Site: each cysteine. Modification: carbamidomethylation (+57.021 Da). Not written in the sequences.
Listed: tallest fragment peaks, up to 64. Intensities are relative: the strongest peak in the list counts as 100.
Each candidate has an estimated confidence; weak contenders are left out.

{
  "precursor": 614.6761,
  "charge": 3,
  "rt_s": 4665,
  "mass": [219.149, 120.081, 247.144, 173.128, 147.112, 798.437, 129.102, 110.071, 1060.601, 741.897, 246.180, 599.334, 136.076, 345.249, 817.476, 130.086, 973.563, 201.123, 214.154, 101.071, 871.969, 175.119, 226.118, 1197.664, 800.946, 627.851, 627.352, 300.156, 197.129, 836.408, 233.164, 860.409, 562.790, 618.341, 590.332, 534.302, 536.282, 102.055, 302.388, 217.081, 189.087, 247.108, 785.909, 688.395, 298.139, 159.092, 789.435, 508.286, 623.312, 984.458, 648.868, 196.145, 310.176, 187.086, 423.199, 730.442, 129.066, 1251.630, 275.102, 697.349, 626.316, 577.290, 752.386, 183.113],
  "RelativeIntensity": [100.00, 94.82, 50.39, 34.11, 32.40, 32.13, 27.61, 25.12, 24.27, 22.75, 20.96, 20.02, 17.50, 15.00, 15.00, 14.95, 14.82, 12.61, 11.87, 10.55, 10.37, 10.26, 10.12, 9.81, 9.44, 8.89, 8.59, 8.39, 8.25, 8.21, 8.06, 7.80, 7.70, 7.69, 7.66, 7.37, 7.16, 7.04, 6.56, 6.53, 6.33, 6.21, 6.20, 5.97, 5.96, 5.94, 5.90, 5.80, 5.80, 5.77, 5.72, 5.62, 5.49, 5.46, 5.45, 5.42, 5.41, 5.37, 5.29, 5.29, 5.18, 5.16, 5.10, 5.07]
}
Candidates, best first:
1) VFLGEVHSGVSGTQVVVK | very high
Modified residues: none
Elemental formula: C83H136N22O25
Monoisotopic mass: 1841.0047 Da
Matched intensity: 70%
Backbone bonds with an ion: 12 of 17
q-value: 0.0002
Order taken from the database: G4-E5, G9-V10, G12-V15
Labelled peaks: [(147.112, "y_1"), (246.180, "y_2"), (345.249, "y_3"), (173.128, "y_3^2"), (730.442, "y_7"), (817.476, "y_8"), (973.563, "y_10"), (1060.601, "y_11"), (1197.664, "y_12"), (599.334, "y_12^2"), (648.868, "y_13^2"), (741.897, "y_15^2"), (798.437, "y_16^2"), (871.969, "y_17^2"), (247.144, "b_2"), (129.102, "y_1-H2O"), (130.086, "y_1-NH3"), (590.332, "y_12-H2O^2"), (789.435, "y_16-H2O^2"), (627.352, "b_6-H2O"), (219.149, "a_2"), (300.156, "internal LGE"), (423.199, "internal GEVH"), (101.071, "imm Q"), (102.055, "imm E"), (110.071, "imm H"), (120.081, "imm F")]

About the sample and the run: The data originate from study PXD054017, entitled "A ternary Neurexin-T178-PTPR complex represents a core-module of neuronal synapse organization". Organisms in this study: Mus musculus and Rattus norvegicus. The sample: material: brain membrane fraction; treatment: none (input membranes); method: Q Exactive HF-X, HCD top25. The digesting enzyme was trypsin. How were the ions fragmented? By HCD.